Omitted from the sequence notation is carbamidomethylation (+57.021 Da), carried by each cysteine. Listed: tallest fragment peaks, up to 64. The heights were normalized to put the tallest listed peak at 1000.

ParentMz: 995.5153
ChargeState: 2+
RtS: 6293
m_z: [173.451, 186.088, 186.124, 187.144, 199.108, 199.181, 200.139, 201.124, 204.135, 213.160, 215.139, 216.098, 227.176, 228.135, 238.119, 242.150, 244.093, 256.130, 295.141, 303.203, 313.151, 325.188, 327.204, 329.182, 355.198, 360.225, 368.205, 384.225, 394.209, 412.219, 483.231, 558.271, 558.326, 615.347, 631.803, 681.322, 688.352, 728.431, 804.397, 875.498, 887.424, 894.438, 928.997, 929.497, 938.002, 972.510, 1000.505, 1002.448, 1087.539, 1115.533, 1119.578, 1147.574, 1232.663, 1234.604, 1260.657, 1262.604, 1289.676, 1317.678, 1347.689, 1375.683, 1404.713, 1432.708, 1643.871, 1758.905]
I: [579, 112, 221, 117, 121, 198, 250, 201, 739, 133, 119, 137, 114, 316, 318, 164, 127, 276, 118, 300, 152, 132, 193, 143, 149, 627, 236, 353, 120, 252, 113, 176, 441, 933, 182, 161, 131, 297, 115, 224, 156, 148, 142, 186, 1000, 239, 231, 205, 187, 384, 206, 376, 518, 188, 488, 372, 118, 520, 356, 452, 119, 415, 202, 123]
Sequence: DPNRPMGSFIFLGPTGVGK
Est. probability: 99%
Modifications: none; Formula: C90H140N24O25S; Calculated mass: 1989.0142 Da; Matched intensity: 58%; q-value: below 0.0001
Matched peaks:
204.14  y2 +GK
303.20  y3 +V
360.23  y4 +G
558.33  y6 +PT
615.35  y7 +G
728.43  y8 +L
875.50  y9 +F
938.00  y18^2
483.23  b4
1002.45  b9
1115.53  b10 +I
558.27  b10^2
1262.60  b11 +F
631.80  b11^2
1375.68  b12 +L
688.35  b12^2
1432.71  b13 +G
186.12  y2-H2O
929.00  y18-H2O^2
929.50  y18-NH3^2
1087.54  a10
1234.60  a11
1347.69  a12
1404.71  a13
199.11  int PT
238.12  int GPT-H2O
256.13  int GPT
313.15  int GPTG
355.20  int PTGV
368.21  int PNR
412.22  int PTGVG

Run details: Sample from Fusobacterium nucleatum subsp. nucleatum ATCC 23726. Sample conditions: strain: ATCC 23726; material: cells; genome: NZ_CP028109.1. Protein cleavage by trypsin. Instrument = Orbitrap Fusion; fragmentation = HCD.